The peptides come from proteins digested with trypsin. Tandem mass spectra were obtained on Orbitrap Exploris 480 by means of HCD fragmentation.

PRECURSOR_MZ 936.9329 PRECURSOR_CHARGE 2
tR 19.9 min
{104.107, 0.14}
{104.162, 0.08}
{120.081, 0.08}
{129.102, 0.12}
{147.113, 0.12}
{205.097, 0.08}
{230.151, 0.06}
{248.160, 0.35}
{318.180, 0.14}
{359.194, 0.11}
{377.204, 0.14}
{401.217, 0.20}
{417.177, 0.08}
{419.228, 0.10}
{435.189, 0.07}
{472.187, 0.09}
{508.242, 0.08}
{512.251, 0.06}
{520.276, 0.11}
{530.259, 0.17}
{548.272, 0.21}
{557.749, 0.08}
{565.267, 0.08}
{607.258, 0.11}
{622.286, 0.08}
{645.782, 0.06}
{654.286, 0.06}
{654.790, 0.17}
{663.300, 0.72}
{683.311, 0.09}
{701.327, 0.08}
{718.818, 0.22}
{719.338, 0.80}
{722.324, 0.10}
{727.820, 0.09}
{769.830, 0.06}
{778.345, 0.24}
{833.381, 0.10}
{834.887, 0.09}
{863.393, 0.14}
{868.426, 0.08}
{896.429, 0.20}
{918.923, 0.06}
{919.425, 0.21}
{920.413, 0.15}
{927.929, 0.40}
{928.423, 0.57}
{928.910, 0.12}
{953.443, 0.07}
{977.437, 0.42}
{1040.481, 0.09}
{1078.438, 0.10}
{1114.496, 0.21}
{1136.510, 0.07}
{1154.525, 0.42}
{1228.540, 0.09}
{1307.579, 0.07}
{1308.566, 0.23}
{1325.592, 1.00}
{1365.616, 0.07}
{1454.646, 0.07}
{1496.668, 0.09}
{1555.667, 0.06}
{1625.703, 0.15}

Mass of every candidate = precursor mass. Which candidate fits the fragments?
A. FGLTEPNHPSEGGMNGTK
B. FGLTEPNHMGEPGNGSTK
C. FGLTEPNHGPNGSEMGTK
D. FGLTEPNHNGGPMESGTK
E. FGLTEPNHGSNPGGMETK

FGLTEPNHGSNPGGMETK, choice E. Matches among the b and y ions: 20 for A, 22 for B, 24 for C, 20 for D and 33 for E.

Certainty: almost certain, 99%
Peak assignments:
y1: 147.113
y2: 248.160
y3: 377.204
y4: 508.242
y5: 565.267
y6: 622.286
y7: 719.338
y8: 833.381
y9: 920.413
y10: 977.437
y11: 1114.496
y11++: 557.749
y12: 1228.540
y13: 1325.592
y13++: 663.300
y14: 1454.646
y14++: 727.820
y15: 1555.667
y15++: 778.345
y16++: 834.887
y17++: 863.393
b2: 205.097
b3: 318.180
b4: 419.228
b5: 548.272
b8: 896.429
b9: 953.443
b10: 1040.481
b11: 1154.525
b14: 1365.616
b14++: 683.311
b15: 1496.668
b16: 1625.703
y1-H2O: 129.102
y2-H2O: 230.151
y3-H2O: 359.194
y7-H2O: 701.327
y13-H2O: 1307.579
y13-NH3: 1308.566
y13-H2O++: 654.286
y14-H2O++: 718.818
y15-NH3++: 769.830
b4-H2O: 401.217
b5-H2O: 530.259
b11-H2O: 1136.510
a5: 520.276
a8: 868.426
precursor-H2O++: 927.929
precursor-NH3++: 928.423
internal PGGME: 472.187
internal PNHGSN: 607.258
immonium F: 120.081